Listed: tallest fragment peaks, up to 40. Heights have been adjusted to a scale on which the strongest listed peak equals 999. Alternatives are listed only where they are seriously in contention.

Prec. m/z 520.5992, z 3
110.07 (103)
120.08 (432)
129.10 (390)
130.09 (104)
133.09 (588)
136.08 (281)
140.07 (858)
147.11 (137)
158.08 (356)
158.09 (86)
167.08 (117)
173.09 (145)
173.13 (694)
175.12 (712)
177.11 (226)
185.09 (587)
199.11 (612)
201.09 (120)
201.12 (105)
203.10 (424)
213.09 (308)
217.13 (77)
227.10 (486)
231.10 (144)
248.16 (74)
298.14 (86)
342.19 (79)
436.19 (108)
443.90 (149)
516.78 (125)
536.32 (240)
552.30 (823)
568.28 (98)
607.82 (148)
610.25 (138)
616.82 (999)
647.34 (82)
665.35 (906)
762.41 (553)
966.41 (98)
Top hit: ETPEANRPETFLR
Certainty: confident
Also possible: nothing close
Calculated monoisotopic mass: 1558.7740 Da | Mass error: +1.2 ppm | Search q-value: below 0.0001 | Source protein: Oxygen-dependent coproporphyrinogen-III oxidase, chloroplastic (CPX, P35055) | Protein positions: 56-68 | Organism: Glycine max | Precursor neutral mass: 1558.776 Da | Order not fixed by the main ion series: E1-T2, N6-R7, P8-E9, T10-L12
Annotated peaks: 120.08 imm F | 158.09 y1-NH3 | 173.09 internal EA-CO | 175.12 y1 | 199.11 internal TP | 201.09 internal EA | 203.10 a2 | 213.09 b2-H2O | 227.10 internal PE | 231.10 b2 | 298.14 internal PEA | 342.19 internal ANR | 443.90 y11+++ | 516.78 y8++ | 536.32 y4 | 552.30 y9++ | 568.28 internal PEANR | 607.82 y10-H2O++ | 616.82 y10++ | 762.41 y6

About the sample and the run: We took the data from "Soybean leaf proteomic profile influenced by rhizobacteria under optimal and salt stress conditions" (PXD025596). In terms of species, the sample is from Glycine max. Leaf protein extracted with a plant total protein kit after methanol/acetone washes, tryptic digestion, shotgun LC-MS/MS on Orbitrap, Mascot search against soybean RefSeq. Recorded for this sample: material: leaf; setting: growth chamber, vermiculite; time: 28 days after planting. Digestion was done with trypsin. Instrument for these spectra: Q Exactive HF.